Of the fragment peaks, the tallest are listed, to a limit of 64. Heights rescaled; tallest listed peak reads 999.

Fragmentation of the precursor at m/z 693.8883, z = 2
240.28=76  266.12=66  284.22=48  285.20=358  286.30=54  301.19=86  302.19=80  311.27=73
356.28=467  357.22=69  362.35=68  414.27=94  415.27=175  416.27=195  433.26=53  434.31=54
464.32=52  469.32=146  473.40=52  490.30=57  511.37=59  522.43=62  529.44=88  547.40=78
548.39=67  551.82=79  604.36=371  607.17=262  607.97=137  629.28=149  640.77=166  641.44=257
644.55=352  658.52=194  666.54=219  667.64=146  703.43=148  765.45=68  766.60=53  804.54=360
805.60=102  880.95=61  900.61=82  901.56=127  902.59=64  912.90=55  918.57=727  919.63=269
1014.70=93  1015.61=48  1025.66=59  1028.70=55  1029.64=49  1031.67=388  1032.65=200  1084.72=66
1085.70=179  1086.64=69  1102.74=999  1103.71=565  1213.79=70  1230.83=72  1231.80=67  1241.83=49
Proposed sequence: (cam)-VQALNTVNQSKK
Confidence in the match: 55%
Labelled peaks:
240.28=76[unassigned]  266.12=66[unassigned]  284.22=48[unassigned]  285.20=358[b2]  286.30=54[unassigned]  301.19=86[unassigned]  302.19=80[unassigned]  311.27=73[unassigned]
356.28=467[b3]  357.22=69[b3 isotope]  362.35=68[y3]  414.27=94[unassigned]  415.27=175[unassigned]  416.27=195[unassigned]  433.26=53[unassigned]  434.31=54[unassigned]
464.32=52[unassigned]  469.32=146[b4]  473.40=52[y4-17]  490.30=57[y4]  511.37=59[unassigned]  522.43=62[unassigned]  529.44=88[unassigned]  547.40=78[unassigned]
548.39=67[unassigned]  551.82=79[y10^2+]  604.36=371[y5]  607.17=262[unassigned]  607.97=137[unassigned]  629.28=149[unassigned]  640.77=166[unassigned]  641.44=257[unassigned]
644.55=352[unassigned]  658.52=194[unassigned]  666.54=219[unassigned]  667.64=146[unassigned]  703.43=148[y6]  765.45=68[b7-18]  766.60=53[unassigned]  804.54=360[y7]
805.60=102[y7 isotope]  880.95=61[unassigned]  900.61=82[y8-18]  901.56=127[y8-17]  902.59=64[y8-17 isotope]  912.90=55[unassigned]  918.57=727[y8]  919.63=269[y8 isotope]
1014.70=93[y9-17]  1015.61=48[y9-17 isotope]  1025.66=59[b9]  1028.70=55[unassigned]  1029.64=49[unassigned]  1031.67=388[y9]  1032.65=200[y9 isotope]  1084.72=66[unassigned]
1085.70=179[y10-17]  1086.64=69[y10-17 isotope]  1102.74=999[y10]  1103.71=565[y10 isotope]  1213.79=70[y11-17]  1230.83=72[y11]  1231.80=67[y11 isotope]  1241.83=49[unassigned]

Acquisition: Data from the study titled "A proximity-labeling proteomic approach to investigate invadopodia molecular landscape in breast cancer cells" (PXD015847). Species of origin: Homo sapiens. Sample conditions: strain: MDA-MB-231; material: cells; extract: avidin pulldown of biotinylated proteins. Digestion was done with trypsin. The data come from LTQ Orbitrap Velos. Fragment tolerance: 0.5 m/z.